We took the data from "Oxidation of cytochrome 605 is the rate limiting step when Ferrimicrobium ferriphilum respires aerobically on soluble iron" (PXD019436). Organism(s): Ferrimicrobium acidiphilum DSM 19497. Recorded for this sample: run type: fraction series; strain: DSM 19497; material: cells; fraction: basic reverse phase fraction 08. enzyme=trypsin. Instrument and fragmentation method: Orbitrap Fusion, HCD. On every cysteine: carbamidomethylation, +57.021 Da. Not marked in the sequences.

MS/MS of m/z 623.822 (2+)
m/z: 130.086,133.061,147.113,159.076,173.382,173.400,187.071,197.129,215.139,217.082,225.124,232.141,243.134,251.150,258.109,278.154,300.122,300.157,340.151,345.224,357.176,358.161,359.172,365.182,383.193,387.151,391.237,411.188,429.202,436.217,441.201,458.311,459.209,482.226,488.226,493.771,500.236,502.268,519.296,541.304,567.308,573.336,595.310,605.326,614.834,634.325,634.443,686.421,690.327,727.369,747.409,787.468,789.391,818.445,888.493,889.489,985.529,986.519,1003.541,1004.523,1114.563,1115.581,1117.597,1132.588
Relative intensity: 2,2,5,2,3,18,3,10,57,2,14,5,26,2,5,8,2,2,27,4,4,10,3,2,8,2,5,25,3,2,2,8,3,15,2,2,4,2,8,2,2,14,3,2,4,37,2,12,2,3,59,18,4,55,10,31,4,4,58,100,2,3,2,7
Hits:
  ELDAAIDQIMK (confident)
Modified residues: none | Formula: C53H91N13O19S | Intensity explained: 55% | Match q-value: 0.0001 | Protein: Haloacetate dehalogenase H-2 (dehH2, A0A0D8FWP7) | Position in protein: 77-87 | Measured neutral mass: 1245.629 Da | Residues the ladder does not order: none
Fragment annotation: 130.086 = y(1)-NH3; 147.113 = y(1); 159.076 = internal DA-CO; 187.071 = internal DA; 215.139 = a(2); 225.124 = b(2)-H2O; 243.134 = b(2); 258.109 = internal DAA; 278.154 = y(2); 300.157 = internal LDA; 340.151 = b(3)-H2O; 357.176 = internal IDQ; 358.161 = b(3); 391.237 = y(3); 411.188 = b(4)-H2O; 429.202 = b(4); 482.226 = b(5)-H2O; 500.236 = b(5); 502.268 = y(4)-NH3; 519.296 = y(4); 595.310 = b(6)-H2O; 634.325 = y(5); 747.409 = y(6); 818.445 = y(7); 889.489 = y(8); 1117.597 = y(10)